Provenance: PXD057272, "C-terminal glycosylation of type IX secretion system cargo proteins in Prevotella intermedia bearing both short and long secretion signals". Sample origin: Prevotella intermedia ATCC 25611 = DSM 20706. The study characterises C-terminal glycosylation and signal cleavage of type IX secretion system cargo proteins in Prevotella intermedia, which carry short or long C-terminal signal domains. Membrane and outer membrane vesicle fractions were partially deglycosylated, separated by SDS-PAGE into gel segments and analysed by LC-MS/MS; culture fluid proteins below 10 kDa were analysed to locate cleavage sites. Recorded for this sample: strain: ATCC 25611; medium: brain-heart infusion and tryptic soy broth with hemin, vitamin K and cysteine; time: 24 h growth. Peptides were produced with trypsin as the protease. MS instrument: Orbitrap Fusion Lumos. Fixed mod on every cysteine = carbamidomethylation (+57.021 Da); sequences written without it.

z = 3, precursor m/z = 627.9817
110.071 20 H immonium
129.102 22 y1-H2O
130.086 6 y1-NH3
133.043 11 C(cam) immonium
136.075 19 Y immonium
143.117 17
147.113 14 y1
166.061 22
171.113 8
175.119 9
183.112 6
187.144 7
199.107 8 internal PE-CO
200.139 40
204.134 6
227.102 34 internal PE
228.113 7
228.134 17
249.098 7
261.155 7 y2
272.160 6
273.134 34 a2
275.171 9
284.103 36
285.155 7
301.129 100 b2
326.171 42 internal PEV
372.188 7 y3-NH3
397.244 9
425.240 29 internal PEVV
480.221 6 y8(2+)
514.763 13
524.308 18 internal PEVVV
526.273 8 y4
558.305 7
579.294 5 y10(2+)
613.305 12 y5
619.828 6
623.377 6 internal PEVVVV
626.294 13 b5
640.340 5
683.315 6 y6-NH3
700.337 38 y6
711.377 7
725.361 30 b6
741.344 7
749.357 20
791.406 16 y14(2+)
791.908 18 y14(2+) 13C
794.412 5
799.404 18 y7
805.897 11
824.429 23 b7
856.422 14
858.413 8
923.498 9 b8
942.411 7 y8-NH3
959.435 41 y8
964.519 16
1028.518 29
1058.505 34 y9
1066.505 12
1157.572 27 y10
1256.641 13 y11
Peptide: YHPEVVVVCVSSHQNK (confidence 99%)
Mods: only the fixed ones
Formula: C82H128N24O25S
Theoretical neutral mass: 1880.9203 Da
Intensity explained: 65%
Bond coverage: 11 of 15
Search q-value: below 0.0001
Protein match: 4-hydroxy-3-methylbut-2-en-1-yl diphosphate synthase (flavodoxin) (ispG, A0A2M8TVM8)
Neutral mass: 1880.923 Da
Likely co-fragmented peptide: NIGIM(+15.99)AHIDAGK (2+, m/z 628.32): y2 at 204.134, b2 at 228.134, y3 at 275.171, b3 at 285.155, y6 at 640.340, y7 at 711.377, y8 at 858.413, y10 at 1028.518